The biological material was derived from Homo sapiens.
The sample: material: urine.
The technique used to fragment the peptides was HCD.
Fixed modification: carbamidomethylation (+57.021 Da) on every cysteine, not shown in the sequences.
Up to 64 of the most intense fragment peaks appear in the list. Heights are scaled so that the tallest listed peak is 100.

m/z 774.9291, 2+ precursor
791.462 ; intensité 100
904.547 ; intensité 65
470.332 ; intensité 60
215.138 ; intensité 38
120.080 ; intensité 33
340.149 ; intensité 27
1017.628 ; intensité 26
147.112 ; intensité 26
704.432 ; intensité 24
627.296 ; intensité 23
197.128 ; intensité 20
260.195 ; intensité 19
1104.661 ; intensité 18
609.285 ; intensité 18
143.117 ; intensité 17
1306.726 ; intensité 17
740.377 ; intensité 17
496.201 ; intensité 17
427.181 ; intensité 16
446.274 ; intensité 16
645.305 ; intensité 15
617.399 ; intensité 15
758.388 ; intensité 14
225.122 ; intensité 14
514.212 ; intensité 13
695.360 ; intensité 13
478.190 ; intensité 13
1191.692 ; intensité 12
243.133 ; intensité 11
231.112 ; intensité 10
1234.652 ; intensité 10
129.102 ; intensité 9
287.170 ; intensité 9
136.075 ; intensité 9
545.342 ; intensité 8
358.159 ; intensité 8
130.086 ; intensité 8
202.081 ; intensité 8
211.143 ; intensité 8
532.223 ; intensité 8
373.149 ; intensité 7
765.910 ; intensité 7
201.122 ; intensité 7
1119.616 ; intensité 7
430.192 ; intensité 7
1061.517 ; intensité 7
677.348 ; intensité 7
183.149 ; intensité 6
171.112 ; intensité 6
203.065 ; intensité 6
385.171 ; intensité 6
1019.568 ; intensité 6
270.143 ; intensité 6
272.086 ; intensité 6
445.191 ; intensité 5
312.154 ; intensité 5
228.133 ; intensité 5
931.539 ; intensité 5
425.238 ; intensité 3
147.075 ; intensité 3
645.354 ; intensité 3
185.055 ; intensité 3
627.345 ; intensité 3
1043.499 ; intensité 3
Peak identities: y1 +K at 147.112, y2 +L at 260.195, y4 +PL at 470.332, y5 +F at 617.399, y6 +S at 704.432, y7 +S at 791.462, y8 +I at 904.547, y9 +L at 1017.628, y10 +S at 1104.661, y11 +S at 1191.692, y12 +D at 1306.726, b2 +EL at 243.133, b3 +D at 358.159, b4 +S at 445.191, b5 +S at 532.223, b6 +L at 645.305, b7 +I at 758.388, y1-H2O at 129.102, y1-NH3 at 130.086, y12-NH3²⁺ at 645.354, b2-H2O at 225.122, b3-H2O at 340.149, b4-H2O at 427.181, b5-H2O at 514.212, b6-H2O at 627.296, b7-H2O at 740.377, b10-H2O at 1061.517, a2 at 215.138, internal-PL-CO at 183.149, internal-DS-H2O at 185.055, internal-SL at 201.122, internal-DS at 203.065, internal-PL at 211.143, imm. F at 120.080
Candidate sequences: {"ELDSSLISSFPLLK": "firm"}
Elemental formula: C71H117N15O23
Theoretical neutral mass: 1547.8447 Da
Precursor error: -0.7 ppm
Backbone bonds with an ion: 11 of 13
Residues whose order the peaks leave open: E1-L2, P11-L12